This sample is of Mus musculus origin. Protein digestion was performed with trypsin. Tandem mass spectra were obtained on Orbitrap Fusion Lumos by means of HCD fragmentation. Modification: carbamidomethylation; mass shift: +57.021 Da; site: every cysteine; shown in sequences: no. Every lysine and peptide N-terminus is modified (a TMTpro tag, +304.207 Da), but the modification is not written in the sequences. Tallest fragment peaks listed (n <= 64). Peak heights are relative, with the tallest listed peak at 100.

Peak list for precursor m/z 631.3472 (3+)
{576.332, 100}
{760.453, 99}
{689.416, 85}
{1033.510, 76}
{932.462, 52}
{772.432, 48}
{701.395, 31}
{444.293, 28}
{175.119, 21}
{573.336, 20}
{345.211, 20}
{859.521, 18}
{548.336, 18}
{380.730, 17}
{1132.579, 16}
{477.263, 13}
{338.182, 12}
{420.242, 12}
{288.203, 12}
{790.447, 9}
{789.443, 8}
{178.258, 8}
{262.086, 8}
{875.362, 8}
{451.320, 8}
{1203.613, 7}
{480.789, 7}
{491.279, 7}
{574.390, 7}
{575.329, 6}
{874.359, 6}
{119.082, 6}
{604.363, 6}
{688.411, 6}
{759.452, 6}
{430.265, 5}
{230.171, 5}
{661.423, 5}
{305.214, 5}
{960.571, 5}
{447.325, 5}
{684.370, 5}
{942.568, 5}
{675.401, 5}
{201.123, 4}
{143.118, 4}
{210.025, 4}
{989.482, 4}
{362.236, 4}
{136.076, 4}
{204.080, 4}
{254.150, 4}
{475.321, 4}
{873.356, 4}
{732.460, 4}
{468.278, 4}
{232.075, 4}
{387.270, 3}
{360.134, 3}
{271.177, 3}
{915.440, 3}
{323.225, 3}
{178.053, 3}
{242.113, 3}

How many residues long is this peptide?
Residue count: 15.

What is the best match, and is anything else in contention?
DGVLAVTCAQEGVIR [confident, 99%]

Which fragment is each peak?
b(3) 576.33, b(5) 760.45, b(4) 689.42, y(9) 1033.51, y(8) 932.46, y(7) 772.43, y(6) 701.40, y(4) 444.29, y(1) 175.12, y(5) 573.34, b(6) 859.52, a(3) 548.34, y(10) 1132.58, b(2) 477.26, b(1) 420.24, y(2) 288.20, int. TC 262.09, y(11) 1203.61, a(4) 661.42, intact tag 305.21, b(7) 960.57, y(6)-17 684.37, int. VT 201.12, int. CA-28 204.08, a(5) 732.46, int. CA 232.08, y(3) 387.27, int. CAQ 360.13, y(2)-17 271.18, y(8)-17 915.44

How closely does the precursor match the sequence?
Theoretical m/z = 631.3459, thus error = +2.1 ppm.

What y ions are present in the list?
y1, y2, y3, y4, y5, y6, y7, y8, y9, y10 and y11.